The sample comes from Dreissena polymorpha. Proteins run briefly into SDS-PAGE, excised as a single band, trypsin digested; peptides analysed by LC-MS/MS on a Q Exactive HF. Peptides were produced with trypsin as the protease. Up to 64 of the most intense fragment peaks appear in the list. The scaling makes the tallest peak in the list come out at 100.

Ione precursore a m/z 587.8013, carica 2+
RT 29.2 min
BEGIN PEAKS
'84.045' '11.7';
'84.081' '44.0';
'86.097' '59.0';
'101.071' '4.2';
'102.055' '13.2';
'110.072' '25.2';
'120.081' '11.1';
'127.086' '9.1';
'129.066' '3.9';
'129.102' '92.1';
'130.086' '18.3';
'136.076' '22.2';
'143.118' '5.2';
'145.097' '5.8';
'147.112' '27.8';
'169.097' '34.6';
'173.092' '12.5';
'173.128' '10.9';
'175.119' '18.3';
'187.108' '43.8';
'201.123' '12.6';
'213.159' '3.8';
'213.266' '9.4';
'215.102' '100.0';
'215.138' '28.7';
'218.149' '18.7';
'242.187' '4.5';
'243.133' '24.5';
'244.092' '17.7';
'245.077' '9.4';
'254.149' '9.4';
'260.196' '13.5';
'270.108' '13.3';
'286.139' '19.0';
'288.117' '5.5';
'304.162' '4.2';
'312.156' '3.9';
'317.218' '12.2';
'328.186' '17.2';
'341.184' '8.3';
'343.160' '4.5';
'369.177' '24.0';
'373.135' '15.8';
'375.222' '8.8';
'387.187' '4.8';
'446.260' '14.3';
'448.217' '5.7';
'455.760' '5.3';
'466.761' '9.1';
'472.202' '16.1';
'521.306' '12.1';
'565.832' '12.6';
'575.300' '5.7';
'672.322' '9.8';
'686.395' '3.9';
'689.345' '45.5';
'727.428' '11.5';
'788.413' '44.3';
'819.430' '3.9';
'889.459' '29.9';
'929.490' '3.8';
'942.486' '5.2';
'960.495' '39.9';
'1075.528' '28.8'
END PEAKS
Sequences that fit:
* VDATVNEEVAK - almost certain, 99%
PTMs: none | Formula: C49H83N13O20 | Mass error: +0.3 ppm | Explained intensity: 64% | From protein: Protein disulfide-isomerase (DPMN_149511, A0A9D4J4R7) | Residues: 123-133 | Species: Dreissena polymorpha | Observed mass: 1173.588 Da
What each peak is: 147.112 is y1+ | 218.149 is y2+ | 317.218 is y3+ | 446.260 is y4+ | 575.300 is y5+ | 689.345 is y6+ | 788.413 is y7+ | 889.459 is y8+ | 960.495 is y9+ | 1075.528 is y10+ | 215.102 is b2+ | 286.139 is b3+ | 387.187 is b4+ | 129.102 is y1-H2O+ | 130.086 is y1-NH3+ | 201.123 is y2-NH3+ | 672.322 is y6-NH3+ | 942.486 is y9-H2O+ | 369.177 is b4-H2O+ | 187.108 is a2+ | 145.097 is int(AT-CO) | 173.092 is int(AT) | 244.092 is int(NE) | 270.108 is int(DAT-H2O) | 288.117 is int(DAT) | 343.160 is int(VNE) | 373.135 is int(NEE) | 472.202 is int(VNEE) | 84.045 is E-H2O immonium | 84.081 is K-NH3 immonium | 102.055 is E immonium